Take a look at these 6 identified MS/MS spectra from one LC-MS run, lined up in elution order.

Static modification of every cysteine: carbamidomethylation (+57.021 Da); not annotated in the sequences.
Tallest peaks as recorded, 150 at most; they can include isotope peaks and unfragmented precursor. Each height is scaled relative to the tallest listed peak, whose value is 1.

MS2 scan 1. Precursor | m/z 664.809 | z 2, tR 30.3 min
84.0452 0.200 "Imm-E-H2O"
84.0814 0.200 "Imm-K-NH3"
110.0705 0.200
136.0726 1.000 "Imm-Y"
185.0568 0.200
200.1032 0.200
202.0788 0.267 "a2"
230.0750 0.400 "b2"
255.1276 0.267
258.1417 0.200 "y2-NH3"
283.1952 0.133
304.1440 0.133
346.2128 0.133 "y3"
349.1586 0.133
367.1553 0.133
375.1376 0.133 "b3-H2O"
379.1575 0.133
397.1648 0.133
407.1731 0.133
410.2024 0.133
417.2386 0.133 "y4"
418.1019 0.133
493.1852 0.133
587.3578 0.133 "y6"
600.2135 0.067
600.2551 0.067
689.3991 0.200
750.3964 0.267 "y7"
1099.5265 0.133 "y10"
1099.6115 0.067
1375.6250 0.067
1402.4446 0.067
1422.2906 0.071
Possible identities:
  NDYGEYGLAAQK (probable, 90%)

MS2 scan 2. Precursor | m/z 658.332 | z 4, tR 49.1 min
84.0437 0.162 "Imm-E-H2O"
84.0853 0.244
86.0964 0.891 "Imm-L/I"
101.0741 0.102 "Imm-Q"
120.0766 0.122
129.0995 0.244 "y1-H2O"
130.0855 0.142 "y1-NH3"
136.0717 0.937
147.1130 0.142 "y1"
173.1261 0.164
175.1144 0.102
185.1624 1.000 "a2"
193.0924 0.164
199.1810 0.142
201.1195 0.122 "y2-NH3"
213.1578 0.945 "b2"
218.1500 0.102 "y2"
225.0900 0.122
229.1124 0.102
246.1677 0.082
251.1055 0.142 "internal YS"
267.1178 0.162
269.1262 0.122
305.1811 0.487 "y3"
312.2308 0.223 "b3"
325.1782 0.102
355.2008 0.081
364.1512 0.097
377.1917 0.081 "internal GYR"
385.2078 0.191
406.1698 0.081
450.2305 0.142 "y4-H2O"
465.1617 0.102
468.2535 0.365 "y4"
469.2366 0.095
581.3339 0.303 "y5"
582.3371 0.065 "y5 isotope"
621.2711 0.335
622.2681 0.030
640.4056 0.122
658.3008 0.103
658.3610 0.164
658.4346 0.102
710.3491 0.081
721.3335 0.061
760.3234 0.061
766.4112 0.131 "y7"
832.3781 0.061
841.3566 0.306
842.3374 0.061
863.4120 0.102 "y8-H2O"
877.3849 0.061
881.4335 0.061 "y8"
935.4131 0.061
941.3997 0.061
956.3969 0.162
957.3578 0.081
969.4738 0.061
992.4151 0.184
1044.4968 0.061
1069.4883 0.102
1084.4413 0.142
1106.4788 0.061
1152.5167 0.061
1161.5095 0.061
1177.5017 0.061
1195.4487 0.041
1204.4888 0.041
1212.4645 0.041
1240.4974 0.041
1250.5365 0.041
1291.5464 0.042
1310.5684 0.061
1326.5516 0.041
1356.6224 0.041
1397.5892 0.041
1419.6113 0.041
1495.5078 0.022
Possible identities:
  VLVILDGYGYREDQQDNAIYSAK (probable, 90%)

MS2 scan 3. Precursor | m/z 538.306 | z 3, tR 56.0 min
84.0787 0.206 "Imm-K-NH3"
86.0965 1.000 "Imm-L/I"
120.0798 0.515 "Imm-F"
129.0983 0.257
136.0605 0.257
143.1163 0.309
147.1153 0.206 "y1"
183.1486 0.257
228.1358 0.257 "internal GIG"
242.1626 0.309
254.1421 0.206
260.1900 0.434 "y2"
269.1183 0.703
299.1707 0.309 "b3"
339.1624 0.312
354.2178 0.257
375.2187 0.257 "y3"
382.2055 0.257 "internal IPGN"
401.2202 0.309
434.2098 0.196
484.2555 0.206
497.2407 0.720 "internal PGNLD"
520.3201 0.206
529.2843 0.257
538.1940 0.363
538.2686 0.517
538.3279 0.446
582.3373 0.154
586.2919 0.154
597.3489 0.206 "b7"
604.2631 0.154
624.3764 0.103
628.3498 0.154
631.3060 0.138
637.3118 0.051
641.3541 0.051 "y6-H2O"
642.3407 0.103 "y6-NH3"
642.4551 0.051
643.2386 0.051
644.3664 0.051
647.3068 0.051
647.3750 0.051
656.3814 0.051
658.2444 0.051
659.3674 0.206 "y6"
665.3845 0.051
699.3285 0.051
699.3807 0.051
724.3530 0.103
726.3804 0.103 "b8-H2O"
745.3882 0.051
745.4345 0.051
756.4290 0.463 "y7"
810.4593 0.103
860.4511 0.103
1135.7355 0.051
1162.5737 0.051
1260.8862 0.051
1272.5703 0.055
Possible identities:
  IQGIGAGFIPGNLDLK (probable, 90%)

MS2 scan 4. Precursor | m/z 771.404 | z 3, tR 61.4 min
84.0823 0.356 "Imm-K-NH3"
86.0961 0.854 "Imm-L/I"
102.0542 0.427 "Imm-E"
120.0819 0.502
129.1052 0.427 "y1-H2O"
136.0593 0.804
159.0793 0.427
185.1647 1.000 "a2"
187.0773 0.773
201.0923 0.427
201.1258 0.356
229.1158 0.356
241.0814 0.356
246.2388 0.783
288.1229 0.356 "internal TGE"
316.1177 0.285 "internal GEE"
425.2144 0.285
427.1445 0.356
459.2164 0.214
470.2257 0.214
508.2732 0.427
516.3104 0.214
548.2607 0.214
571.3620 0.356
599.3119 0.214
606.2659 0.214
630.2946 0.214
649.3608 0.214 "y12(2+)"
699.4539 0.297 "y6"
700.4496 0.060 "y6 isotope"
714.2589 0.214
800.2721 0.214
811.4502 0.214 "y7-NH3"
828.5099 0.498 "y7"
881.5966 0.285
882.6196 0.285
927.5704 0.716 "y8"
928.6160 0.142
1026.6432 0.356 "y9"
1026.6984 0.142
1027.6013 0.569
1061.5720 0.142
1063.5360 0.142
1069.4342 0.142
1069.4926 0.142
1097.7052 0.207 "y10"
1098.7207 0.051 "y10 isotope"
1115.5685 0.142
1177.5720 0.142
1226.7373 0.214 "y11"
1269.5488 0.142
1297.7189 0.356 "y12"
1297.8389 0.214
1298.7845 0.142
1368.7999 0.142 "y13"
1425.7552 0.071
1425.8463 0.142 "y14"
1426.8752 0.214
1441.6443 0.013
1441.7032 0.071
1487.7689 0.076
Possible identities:
  LVTGEEEEGAAEAVVESVLRPK (probable, 90%)

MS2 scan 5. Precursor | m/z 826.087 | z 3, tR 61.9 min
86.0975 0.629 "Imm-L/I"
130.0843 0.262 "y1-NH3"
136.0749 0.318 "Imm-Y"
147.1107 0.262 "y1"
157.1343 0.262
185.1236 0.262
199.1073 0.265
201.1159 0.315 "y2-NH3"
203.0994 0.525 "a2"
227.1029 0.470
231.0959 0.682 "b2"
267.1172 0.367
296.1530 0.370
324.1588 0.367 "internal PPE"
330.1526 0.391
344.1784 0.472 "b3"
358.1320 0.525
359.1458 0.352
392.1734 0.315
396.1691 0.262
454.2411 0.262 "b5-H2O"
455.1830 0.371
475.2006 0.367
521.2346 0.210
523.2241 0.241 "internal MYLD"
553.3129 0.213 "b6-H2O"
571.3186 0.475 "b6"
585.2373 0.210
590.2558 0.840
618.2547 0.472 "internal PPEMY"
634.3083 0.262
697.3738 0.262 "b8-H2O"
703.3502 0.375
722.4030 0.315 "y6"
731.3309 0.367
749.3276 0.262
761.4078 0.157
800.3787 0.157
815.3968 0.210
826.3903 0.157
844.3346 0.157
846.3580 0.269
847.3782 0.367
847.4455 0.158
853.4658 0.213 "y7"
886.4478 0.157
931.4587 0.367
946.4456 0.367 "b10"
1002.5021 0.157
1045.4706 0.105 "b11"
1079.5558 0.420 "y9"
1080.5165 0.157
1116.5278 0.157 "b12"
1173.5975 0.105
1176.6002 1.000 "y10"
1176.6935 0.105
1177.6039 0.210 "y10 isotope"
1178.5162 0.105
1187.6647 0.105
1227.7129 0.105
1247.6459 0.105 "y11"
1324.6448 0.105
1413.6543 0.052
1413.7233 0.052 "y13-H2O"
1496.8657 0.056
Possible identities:
  TELAGVSGCAVAIAPPEMYLDLAK (confident, 99%)

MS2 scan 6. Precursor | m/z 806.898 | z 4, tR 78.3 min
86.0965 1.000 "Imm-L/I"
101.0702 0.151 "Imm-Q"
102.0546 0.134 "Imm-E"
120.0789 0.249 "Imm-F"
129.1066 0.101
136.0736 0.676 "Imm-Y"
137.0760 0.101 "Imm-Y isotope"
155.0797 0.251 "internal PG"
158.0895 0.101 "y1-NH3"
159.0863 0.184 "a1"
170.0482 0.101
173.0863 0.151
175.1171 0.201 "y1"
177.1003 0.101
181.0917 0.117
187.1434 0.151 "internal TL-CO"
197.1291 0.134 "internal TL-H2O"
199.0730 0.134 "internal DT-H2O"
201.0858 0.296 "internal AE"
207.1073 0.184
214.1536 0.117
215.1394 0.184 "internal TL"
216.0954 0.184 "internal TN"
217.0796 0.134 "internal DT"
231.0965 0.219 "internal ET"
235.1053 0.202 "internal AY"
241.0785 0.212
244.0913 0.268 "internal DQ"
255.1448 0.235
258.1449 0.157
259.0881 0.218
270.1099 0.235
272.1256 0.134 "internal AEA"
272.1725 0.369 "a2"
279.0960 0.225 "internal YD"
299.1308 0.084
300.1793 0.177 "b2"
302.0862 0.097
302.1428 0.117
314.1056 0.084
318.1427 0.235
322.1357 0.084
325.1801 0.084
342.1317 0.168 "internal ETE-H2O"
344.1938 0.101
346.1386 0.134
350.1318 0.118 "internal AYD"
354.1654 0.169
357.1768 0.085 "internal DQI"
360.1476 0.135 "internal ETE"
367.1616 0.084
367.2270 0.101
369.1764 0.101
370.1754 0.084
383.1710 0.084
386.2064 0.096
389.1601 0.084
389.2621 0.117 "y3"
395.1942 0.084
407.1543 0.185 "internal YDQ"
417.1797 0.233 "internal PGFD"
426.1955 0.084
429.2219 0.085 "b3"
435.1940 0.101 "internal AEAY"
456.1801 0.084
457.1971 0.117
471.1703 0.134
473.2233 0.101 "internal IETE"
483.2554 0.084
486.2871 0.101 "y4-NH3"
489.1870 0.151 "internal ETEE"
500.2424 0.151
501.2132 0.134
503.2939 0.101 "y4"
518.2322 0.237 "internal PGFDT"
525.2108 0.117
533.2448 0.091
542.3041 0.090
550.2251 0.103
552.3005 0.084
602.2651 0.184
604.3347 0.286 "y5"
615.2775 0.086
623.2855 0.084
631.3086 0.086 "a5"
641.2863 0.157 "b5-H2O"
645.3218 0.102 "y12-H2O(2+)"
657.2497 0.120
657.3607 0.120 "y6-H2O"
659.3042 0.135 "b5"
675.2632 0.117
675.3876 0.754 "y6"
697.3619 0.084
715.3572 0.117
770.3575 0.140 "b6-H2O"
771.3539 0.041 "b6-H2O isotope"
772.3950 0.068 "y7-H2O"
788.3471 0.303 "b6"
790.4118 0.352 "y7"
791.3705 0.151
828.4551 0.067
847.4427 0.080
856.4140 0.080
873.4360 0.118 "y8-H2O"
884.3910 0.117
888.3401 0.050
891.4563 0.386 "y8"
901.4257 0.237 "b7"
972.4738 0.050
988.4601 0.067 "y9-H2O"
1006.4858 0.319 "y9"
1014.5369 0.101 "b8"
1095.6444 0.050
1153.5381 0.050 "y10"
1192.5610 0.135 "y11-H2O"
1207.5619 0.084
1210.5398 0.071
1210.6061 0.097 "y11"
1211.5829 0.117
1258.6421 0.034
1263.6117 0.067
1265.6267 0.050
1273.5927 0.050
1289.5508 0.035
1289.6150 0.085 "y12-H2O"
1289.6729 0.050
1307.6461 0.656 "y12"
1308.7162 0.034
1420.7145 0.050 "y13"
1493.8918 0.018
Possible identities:
  WIETEEIIAEAYDQIIPGFDTDATNTLR (confident, 99%)

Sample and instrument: Peptides were produced with trypsin as the protease.